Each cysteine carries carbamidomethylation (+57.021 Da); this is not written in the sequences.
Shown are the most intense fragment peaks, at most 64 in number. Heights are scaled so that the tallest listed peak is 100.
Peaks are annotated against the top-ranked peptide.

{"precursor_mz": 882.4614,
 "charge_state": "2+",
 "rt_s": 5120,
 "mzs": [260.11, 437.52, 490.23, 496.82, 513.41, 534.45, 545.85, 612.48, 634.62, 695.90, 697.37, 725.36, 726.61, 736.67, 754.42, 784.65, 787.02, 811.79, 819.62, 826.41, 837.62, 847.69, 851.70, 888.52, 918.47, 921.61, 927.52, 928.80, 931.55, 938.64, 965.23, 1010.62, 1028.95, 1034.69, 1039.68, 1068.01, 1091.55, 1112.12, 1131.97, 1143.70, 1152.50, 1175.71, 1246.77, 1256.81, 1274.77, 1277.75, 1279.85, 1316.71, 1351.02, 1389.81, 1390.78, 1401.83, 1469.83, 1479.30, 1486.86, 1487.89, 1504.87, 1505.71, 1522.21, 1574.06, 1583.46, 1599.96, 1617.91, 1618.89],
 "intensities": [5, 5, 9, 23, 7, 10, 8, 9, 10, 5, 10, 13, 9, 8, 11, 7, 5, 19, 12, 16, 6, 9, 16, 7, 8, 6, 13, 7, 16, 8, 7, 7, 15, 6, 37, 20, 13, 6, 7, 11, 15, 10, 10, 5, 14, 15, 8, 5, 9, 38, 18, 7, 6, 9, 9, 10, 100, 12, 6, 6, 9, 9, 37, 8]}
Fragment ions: b13 (1504.87) | b12 (1389.81) | b14 (1617.91) | y9 (1039.68) | y14++ (811.79) | b12 isotope (1390.78) | b7 (826.41) | y10 (1152.50) | b11 (1274.77) | b6 (725.36) | b8 (927.52) | b13 isotope (1505.71) | b13-NH3 (1487.89) | b10 (1175.71) | a6 (697.37) | a11 (1246.77) | b5 (612.48) | b13-H2O (1486.86) | b14-H2O (1599.96) | y12 (1351.02) | y4 (490.23) | y6 (736.67) | y8 (938.64) | b14 isotope (1618.89) | b4 (513.41) | b9-H2O (1010.62) | y7 (837.62) | y8-NH3 (921.61) | b11-H2O (1256.81) | y2 (260.11)
Match: (fo)-NRDVVLTTTFVDDIK
Confidence: 0.85
PTMs: formylation on the N-terminus
Formula: C77H126N20O27
Theoretical neutral mass: 1762.9101 Da
Backbone bonds with an ion: 13 of 14
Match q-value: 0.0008
From protein: Complement component C9 (C9, P02748)
Measured neutral mass: 1762.908 Da
Order not shown by the fragments: R2-D3

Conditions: Sample from Homo sapiens. Sample details: material: blood plasma, immunodepleted of 14 abundant proteins. The enzyme used for digestion was trypsin. MS2 spectra: CID, acquired on LTQ Orbitrap Elite. Fragment m/z values are accurate only to about 0.5.